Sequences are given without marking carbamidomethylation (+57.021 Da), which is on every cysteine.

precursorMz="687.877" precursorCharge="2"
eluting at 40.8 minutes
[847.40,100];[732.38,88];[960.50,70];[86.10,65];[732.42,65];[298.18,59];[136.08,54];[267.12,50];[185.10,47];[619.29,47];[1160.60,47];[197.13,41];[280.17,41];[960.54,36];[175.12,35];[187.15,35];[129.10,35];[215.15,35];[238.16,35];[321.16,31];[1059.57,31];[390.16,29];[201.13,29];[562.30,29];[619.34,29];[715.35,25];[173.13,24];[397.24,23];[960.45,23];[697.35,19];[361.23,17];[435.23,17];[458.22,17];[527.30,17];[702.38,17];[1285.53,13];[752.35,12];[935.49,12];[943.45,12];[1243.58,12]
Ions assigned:
- y8+, 847.40
- y9+, 960.50
- immonium L/I, 86.10
- y7+, 732.42
- b3-H2O+, 298.18
- y11+, 1160.60
- b2-H2O+, 197.13
- y1+, 175.12
- a2+, 187.15
- b2+, 215.15
- y10+, 1059.57
- internal TV, 201.13
- y5+, 562.30
- y6+, 619.34
- y7-NH3+, 715.35
- internal TV-CO, 173.13
- b4-H2O+, 397.24
- y3+, 361.23
- y4-NH3+, 458.22
- y9-NH3+, 943.45
Candidates, best first:
1. ITTVIDIGSNSVR: secure
Mods: none
Elemental formula: C58H103N17O21
Share of listed intensity explained: 55%

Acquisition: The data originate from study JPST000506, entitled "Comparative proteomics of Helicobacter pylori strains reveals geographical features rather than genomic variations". The protease used was trypsin.